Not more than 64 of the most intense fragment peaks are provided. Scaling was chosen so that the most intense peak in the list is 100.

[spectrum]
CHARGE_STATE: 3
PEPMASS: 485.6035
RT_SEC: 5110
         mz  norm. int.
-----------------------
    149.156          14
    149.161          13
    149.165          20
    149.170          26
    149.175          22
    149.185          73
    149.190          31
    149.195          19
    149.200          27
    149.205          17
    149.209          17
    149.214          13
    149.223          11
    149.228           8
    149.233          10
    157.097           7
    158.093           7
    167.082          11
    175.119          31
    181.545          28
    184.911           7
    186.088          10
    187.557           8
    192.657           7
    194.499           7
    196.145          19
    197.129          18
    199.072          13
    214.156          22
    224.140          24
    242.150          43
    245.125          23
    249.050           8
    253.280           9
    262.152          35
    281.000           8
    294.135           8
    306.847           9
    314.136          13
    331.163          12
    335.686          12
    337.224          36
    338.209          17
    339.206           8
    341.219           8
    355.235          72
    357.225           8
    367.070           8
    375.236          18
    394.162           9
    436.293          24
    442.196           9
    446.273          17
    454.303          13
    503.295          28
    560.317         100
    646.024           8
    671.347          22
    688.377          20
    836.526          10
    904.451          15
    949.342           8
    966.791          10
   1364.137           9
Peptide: QLIVPSEQGGALSR
Estimated confidence: 0.99
Calculated monoisotopic mass: 1453.7889 Da
Precursor mass error: -0.2 ppm
Bonds covered: 11 of 13
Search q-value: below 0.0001
Protein match: AP-3 complex subunit beta-2 (Ap3b2, Q9JME5)
Position in protein: 584-597
Protein's organism: Mus musculus
Precursor neutral mass: 1453.789 Da
Matched peaks:
* 560.317 = y6
* 355.235 = b3
* 242.150 = b2
* 337.224 = b3-18
* 262.152 = y2
* 175.119 = y1
* 503.295 = y5
* 224.140 = b2-18
* 436.293 = b4-18
* 245.125 = y2-17
* 214.156 = a2
* 671.347 = y7-17
* 688.377 = y7
* 197.129 = internal-VP
* 375.236 = y3
* 446.273 = y4
* 338.209 = b3-17
* 904.451 = y9
* 314.136 = internal-PSE
* 454.303 = b4
* 335.686 = y7-18^2
* 186.088 = internal-QG
* 442.196 = internal-PSEQ
* 357.225 = y3-18
* 158.093 = y1-17

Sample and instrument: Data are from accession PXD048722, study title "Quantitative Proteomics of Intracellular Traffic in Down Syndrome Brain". Sample source (organism): Mus musculus. Sample conditions: strain: Ts65Dn x B6C3F1 offspring; material: cerebral cortex synaptic fraction; extract: Triton-insoluble synaptic fraction. Digestion of the proteins employed trypsin. These spectra were measured on Orbitrap Fusion.